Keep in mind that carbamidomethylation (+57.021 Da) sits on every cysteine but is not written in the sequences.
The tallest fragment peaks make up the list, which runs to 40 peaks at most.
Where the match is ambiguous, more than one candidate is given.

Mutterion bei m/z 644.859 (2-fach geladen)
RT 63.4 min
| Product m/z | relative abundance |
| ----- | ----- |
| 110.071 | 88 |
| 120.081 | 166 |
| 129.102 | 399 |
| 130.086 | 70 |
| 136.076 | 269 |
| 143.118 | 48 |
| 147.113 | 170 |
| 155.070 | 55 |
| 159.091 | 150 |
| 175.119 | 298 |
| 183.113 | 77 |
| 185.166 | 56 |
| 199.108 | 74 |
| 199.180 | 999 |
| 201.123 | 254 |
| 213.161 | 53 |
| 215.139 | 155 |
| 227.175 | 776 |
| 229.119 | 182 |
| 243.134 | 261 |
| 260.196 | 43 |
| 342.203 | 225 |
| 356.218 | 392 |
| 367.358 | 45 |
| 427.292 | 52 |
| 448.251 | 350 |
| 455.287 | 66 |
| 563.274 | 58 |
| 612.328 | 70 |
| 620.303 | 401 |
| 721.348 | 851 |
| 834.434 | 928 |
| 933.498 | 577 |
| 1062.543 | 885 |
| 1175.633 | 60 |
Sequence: ILEVLTGDSVSR
P(correct): 0.99
Other possibilities: nothing close
Elemental formula: C55H97N15O20
Backbone bonds with an ion: 9 of 11
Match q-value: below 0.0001
Source protein: CDK5RAP3-like protein (LOC101255773, A0A3Q7FHZ6)
Species: Solanum lycopersicum
Order taken from the database: S9-S11
Matched peaks: a2 = 199.18 | y8 = 834.43 | y10 = 1062.54 | y7 = 721.35 | b2 = 227.18 | y9 = 933.50 | y6 = 620.30 | b3 = 356.22 | y4 = 448.25 | y1 = 175.12 | int(LE) = 243.13 | int(EV-28) = 201.12 | int(LEV) = 342.20 | int(EV) = 229.12 | int(LT) = 215.14 | b4 = 455.29 | y11 = 1175.63 | y5 = 563.27 | int(VL-28) = 185.17 | int(VL) = 213.16 | a4 = 427.29

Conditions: The biological source of the sample is Solanum lycopersicum. Experimental condition: strain: Micro-Tom; material: stamens from 10 mm floral buds. The proteins were cleaved with trypsin. Acquisition was done on Q Exactive.